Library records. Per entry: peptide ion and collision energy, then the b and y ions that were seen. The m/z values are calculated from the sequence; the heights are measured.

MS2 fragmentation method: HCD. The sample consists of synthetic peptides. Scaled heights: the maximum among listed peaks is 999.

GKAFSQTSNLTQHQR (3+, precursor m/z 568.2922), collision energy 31
175.119 64 y1
186.124 174 b2
257.161 41 b3
303.178 58 y2
335.175 25 y5^2
391.717 19 y6^2
440.236 86 y3
492.254 20 y8^2
517.767 22 b10^2
542.778 44 y9^2
568.291 999 b11^2
568.295 999 y4
619.320 16 b6
650.324 141 y11^2
669.343 153 y5
723.858 133 y12^2
759.376 267 y13^2
782.427 22 y6
896.470 42 y7
921.442 30 b9
983.502 49 y8
1084.549 31 y9

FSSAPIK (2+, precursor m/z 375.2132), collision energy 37
147.113 603 y1
235.108 60 b2
260.197 259 y2
357.250 999 y3
428.287 133 y4
515.319 91 y5
602.351 181 y6

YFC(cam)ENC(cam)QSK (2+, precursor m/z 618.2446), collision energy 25
147.113 36 y1
234.145 80 y2
311.139 344 b2
318.642 1 y5^2
362.203 36 y3
463.179 391 y7^2
471.170 125 b3
522.234 67 y4
536.713 291 y8^2
600.212 25 b4
636.277 177 y5
714.255 19 b5
765.320 273 y6
874.286 9 b6
925.350 999 y7
1002.344 8 b7
1072.419 107 y8
1089.376 7 b8

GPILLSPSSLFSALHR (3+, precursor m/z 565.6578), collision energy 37
155.081 999 b2
156.593 6 y2^2
175.119 236 y1
213.135 7 y3^2
248.653 9 y4^2
268.166 449 b3
292.169 35 y5^2
312.178 157 y2
365.703 44 y6^2
381.250 119 b4
422.245 11 y7^2
425.262 148 y3
465.761 43 y8^2
494.334 48 b5
496.299 214 y4
509.277 56 y9^2
557.804 389 y10^2
581.366 40 b6
583.331 679 y5
601.320 144 y11^2
657.862 8 y12^2
730.399 785 y6
765.451 8 b8
843.484 220 y7
852.483 17 b9
930.516 277 y8
965.567 4 b10
1017.548 312 y9
1114.600 283 y10
1201.632 128 y11
1314.716 27 y12